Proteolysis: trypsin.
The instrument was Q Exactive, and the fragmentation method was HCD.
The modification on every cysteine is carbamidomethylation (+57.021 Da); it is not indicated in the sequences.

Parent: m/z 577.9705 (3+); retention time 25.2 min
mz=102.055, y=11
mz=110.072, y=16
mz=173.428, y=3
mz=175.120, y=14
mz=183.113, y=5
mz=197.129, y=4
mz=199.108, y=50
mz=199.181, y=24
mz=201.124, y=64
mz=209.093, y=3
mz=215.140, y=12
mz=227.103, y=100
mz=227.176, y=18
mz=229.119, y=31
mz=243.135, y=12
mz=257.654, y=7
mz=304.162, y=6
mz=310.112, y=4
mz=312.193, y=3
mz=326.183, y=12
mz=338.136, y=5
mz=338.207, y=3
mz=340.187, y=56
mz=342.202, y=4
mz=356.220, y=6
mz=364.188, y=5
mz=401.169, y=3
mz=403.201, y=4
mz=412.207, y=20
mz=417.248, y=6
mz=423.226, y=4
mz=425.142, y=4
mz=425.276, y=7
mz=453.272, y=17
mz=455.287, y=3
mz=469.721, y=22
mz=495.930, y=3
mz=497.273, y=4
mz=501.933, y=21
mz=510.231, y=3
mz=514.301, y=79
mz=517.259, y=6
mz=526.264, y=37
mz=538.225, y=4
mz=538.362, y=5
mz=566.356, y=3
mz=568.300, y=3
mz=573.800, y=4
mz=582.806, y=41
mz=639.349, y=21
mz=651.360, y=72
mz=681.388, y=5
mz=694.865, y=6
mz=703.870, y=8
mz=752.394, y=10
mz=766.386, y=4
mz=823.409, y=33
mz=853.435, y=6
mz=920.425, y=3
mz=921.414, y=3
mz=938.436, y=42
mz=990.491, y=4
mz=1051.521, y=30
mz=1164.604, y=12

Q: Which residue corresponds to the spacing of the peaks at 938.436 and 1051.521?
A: The residue mass of leucine or isoleucine (L/I) is 113.084, which matches the gap of 113.085.

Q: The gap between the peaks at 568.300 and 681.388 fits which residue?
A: The spacing of 113.088 matches leucine or isoleucine (L/I), whose residue mass is 113.084.

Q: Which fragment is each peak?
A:
- 102.055: imm(E)
- 110.072: imm(H)
- 175.120: y1
- 199.108: internal EP-CO
- 199.181: internal IL-CO
- 201.124: a2
- 209.093: internal EP-H2O
- 215.140: internal EI-CO
- 227.103: internal EP
- 227.176: internal IL
- 229.119: b2
- 243.135: internal EI
- 257.654: y4 2+
- 304.162: y2
- 326.183: y5 2+
- 338.207: internal EIL-H2O
- 340.187: internal PEI
- 342.202: internal LLD
- 356.220: internal EIL
- 401.169: internal LDGD
- 403.201: y7-H2O 2+
- 412.207: y7 2+
- 417.248: y3
- 425.142: internal DGDH
- 453.272: internal PEIL
- 455.287: internal ILLD
- 469.721: y8 2+
- 497.273: y4-NH3
- 501.933: y13 3+
- 514.301: y4
- 517.259: y9-H2O 2+
- 526.264: y9 2+
- 566.356: internal PEILL
- 568.300: b5
- 573.800: y10-H2O 2+
- 582.806: y10 2+
- 639.349: y11 2+
- 651.360: y5
- 681.388: b6
- 694.865: y12-H2O 2+
- 703.870: y12 2+
- 752.394: y13 2+
- 766.386: y6
- 823.409: y7
- 920.425: y8-H2O
- 921.414: y8-NH3
- 938.436: y8
- 1051.521: y9
- 1164.604: y10

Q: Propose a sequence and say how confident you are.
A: VEPEILLDGDHPIER
Probability correct: 99%